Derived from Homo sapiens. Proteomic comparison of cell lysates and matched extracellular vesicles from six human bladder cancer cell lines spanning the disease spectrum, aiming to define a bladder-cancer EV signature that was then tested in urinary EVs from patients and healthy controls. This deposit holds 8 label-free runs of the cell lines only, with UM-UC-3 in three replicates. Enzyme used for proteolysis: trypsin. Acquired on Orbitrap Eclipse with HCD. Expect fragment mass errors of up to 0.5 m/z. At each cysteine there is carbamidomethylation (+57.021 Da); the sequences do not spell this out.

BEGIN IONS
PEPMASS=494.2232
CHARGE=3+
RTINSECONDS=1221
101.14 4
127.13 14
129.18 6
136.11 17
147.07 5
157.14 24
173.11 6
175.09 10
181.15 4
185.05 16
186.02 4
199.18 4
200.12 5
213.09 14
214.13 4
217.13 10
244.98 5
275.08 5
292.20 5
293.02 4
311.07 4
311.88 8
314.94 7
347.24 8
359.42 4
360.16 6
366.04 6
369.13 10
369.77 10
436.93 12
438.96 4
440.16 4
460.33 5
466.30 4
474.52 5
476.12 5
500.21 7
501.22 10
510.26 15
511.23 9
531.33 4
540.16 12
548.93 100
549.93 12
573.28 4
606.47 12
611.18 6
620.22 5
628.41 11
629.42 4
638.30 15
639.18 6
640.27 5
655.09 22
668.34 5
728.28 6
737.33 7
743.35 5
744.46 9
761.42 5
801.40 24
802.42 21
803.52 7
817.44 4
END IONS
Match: GDPDPFDDRHPGR
Confidence: firm, 99%
Lower-ranked matches: nothing close
Modified residues: none
Formula: C62H89N21O22
Calculated mass: 1479.6491 Da
Error: -0.9 ppm
Share of listed intensity explained: 33%
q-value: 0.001
Protein's organism: Homo sapiens
Precursor neutral mass: 1479.648 Da
Residues whose order the peaks leave open: G1-D2, P5-D7, D8-R9, H10-G12
Explained peaks: 157.14 y1-H2O, 173.11 b2, 175.09 y1, 369.13 y6²⁺, 466.30 y4, 548.93 y9²⁺, 606.47 y10²⁺, 655.09 y11²⁺, 737.33 y6, 744.46 b7